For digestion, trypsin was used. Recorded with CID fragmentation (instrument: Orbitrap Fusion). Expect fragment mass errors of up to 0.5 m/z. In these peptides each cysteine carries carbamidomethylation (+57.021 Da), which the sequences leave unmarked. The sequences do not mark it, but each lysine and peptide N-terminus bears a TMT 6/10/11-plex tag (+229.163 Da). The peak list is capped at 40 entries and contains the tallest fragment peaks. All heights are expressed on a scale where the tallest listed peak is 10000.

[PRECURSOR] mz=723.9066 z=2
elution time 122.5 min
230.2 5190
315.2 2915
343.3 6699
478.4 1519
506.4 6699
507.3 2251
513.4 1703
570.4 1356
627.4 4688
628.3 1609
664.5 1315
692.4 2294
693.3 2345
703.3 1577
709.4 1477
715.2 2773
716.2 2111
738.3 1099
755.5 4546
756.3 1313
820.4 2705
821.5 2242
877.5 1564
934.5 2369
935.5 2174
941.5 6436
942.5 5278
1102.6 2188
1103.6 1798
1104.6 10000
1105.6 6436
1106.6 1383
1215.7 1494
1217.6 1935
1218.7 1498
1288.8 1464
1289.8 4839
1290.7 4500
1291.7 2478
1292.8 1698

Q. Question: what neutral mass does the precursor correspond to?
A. The value is 1445.799 Da, the product of (m/z − 1.00728) and 2.

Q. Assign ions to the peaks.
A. 513.4 = y5, 570.4 = y6 +G, 627.4 = y7 +G, 755.5 = y8 +Q, 941.5 = y9 +W, 1104.6 = y10 +Y, 343.3 = b1 +L, 506.4 = b2 +Y, 692.4 = b3 +W, 820.4 = b4 +Q, 877.5 = b5 +G, 934.5 = b6 +G, 1102.6 = b8 +PA, 1215.7 = b9 +L, 315.2 = a1, 478.4 = a2, 664.5 = a3, 715.2 = prec-H2O^2, 507.3 = b2 M+1, 628.3 = y7 M+1, 756.3 = y8 M+1, 1103.6 = b8 M+1, 1105.6 = y10 M+1

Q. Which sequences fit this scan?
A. LYWQGGPALGR
Estimated confidence: almost certain, 99%

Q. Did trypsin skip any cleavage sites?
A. Missed cleavages: none.